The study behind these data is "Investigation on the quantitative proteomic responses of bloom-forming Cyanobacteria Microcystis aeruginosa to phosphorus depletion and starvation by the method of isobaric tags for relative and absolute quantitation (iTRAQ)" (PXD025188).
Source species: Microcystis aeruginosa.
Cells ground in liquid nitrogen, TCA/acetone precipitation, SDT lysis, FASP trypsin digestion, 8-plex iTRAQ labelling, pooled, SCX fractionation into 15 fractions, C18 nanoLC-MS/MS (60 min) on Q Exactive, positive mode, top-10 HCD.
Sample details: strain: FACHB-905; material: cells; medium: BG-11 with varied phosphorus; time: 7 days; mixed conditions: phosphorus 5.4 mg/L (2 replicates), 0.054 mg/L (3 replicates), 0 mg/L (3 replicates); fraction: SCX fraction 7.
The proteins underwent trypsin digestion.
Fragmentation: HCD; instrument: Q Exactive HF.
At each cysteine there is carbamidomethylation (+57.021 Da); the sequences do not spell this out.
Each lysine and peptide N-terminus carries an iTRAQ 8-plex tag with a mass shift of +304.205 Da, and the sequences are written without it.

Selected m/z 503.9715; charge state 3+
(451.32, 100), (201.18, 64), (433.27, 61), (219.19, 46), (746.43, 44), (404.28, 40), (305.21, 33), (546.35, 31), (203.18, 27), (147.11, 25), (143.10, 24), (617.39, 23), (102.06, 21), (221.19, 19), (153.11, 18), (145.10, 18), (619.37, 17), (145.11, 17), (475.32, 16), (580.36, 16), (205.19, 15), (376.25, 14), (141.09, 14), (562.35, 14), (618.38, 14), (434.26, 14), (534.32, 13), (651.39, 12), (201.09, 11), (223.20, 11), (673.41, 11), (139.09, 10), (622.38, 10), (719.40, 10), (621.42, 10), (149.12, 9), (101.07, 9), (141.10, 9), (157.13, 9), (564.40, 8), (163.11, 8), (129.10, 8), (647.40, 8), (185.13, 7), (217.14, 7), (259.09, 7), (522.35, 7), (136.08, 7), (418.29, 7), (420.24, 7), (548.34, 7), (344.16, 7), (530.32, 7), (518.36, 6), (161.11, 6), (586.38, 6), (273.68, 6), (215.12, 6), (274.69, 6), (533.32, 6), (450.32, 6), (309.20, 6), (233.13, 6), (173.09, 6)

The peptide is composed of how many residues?
Its length is 8 residues.

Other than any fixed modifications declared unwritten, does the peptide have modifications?
No reportable modification.

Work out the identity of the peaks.
451.32 y1 +K | 580.36 y2 +E | 651.39 y3 +A | 433.27 b1 +Q | 546.35 b2 +L | 617.39 b3 +A | 746.43 b4 +E | 562.35 y2-18 | 530.32 y7-18^2+ | 518.36 a2 | 101.07 Imm-Q | 102.06 Imm-E | 305.21 intact tag

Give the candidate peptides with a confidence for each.
QLAELAEK - 99%

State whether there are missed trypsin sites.
None.